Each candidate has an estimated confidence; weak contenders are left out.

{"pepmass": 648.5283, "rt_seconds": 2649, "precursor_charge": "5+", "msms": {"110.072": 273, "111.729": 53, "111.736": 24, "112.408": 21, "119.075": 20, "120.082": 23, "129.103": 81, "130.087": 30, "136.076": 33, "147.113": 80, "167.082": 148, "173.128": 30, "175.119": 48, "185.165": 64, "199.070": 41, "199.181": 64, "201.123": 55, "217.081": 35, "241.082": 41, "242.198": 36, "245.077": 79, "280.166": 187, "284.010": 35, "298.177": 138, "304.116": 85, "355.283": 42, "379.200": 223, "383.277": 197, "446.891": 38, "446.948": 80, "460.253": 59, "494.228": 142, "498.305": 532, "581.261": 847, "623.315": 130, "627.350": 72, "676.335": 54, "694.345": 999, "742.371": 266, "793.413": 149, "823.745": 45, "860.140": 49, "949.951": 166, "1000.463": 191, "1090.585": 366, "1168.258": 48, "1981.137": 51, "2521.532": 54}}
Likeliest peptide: RIIDEDEEVEADRNVNHLPSLVLSDTMK selected as M+1
Posterior probability: 85%
Modified residues: none | Theoretical neutral mass: 3236.5983 Da | Share of listed intensity explained: 80% | Bonds covered: 12 of 27 | Source protein: Coiled-coil domain-containing protein 117 (CCDC117, Q8IWD4) | Order not fixed by the main ion series: R1-I3, V9-L18, P19-L21, T26-M27
Ion assignments:
- 110.072: imm(H)
- 129.103: y1-H2O
- 130.087: y1-NH3
- 147.113: y1
- 173.128: int SL-CO
- 199.070: int DT-H2O
- 201.123: int SL
- 217.081: int DT
- 242.198: a2
- 245.077: int DE
- 280.166: int LPS-H2O
- 298.177: int LPS
- 304.116: int SDT
- 355.283: a3
- 379.200: y3
- 383.277: b3
- 494.228: y4
- 498.305: b4
- 581.261: y5
- 627.350: b5
- 676.335: y6-H2O
- 694.345: y6
- 742.371: b6
- 793.413: y7
- 1000.463: b8
- 1090.585: y10

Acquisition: The origin of the sample is Homo sapiens. Fragmentation method: HCD.